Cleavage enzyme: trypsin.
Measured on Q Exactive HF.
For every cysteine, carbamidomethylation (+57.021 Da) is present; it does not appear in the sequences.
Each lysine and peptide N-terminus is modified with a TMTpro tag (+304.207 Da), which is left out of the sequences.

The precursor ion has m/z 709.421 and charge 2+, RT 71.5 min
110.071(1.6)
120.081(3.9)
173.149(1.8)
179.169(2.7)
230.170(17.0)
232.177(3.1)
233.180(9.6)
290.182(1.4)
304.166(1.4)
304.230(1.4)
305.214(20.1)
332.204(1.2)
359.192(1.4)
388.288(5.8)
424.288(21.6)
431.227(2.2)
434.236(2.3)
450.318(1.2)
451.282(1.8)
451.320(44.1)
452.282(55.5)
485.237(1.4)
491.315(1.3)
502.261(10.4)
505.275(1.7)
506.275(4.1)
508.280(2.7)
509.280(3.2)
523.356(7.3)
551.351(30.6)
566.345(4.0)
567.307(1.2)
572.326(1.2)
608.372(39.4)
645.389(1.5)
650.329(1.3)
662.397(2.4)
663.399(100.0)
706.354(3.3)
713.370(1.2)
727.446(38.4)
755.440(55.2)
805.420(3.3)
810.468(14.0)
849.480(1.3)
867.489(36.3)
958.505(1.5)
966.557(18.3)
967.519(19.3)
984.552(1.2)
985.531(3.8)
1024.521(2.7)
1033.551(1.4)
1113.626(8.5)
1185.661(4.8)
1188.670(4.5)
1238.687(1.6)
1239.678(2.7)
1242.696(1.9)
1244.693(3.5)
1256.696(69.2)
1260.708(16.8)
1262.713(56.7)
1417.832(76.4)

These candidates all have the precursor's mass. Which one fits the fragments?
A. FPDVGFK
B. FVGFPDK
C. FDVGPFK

B, that is, FVGFPDK.

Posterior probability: 99%
Peak assignments: 663.399 -> y3; 1417.832 -> parent; 452.282 -> b1; 755.440 -> b4; 451.320 -> y1; 608.372 -> b3; 727.446 -> a4; 867.489 -> y5; 551.351 -> b2; 424.288 -> a1; 305.214 -> cleaved tag; 967.519 -> b6; 966.557 -> y6; 810.468 -> y4; 523.356 -> a2; 566.345 -> y2; 120.081 -> immonium F; 645.389 -> y3-H2O; 304.166 -> internal VGF; 849.480 -> y5-H2O